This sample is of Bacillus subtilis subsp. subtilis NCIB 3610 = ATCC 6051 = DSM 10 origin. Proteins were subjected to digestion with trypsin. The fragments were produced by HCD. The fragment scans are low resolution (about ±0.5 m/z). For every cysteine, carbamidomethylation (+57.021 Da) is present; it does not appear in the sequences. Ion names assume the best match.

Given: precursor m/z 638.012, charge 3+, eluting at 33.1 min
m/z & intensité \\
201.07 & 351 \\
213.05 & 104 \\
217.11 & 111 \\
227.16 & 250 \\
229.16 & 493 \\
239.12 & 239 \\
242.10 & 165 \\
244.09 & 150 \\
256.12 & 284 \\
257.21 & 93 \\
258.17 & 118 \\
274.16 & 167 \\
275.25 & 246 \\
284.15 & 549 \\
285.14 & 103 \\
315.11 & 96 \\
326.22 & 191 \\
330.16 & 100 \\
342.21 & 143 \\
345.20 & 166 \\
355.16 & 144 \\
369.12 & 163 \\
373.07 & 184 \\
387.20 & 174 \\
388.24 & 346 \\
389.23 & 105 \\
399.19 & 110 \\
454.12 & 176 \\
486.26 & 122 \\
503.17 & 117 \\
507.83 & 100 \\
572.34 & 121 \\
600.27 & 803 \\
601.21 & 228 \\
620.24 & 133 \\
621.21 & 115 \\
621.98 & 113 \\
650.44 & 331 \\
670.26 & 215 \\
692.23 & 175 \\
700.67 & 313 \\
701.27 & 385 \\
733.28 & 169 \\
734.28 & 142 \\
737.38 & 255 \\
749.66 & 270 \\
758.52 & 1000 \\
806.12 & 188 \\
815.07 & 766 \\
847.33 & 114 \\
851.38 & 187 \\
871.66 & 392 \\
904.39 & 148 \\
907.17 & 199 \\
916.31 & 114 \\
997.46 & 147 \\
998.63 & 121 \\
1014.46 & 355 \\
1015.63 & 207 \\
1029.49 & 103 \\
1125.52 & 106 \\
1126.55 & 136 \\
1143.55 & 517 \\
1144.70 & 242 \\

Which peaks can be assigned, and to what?
  256.12 a3
  258.17 y2-NH3
  275.25 y2
  284.15 b3
  388.24 y3
  389.23 y3 isotope
  486.26 y4-NH3
  503.17 y4
  507.83 y8^2+
  572.34 y9^2+
  600.27 y5
  601.21 y5 isotope
  650.44 y11^2+
  670.26 b7
  701.27 y12^2+
  737.38 y6
  758.52 y13^2+
  815.07 y14^2+
  851.38 y7
  871.66 y15^2+
  907.17 y16^2+
  997.46 y8-NH3
  1014.46 y8
  1015.63 y8 isotope
  1126.55 y9-NH3
  1143.55 y9
  1144.70 y9 isotope

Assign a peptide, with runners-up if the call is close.
VAIIDTGVEYNHPDLKK (99%)

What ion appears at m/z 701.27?
Peak at m/z 701.27, assigned y12^2+: the last 12 residues (TGVEYNHPDLKK), charge 2+.

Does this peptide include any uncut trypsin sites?
After K16; 1 in total.

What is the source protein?
Minor extracellular protease Vpr (vpr, P29141), residues 185 to 201.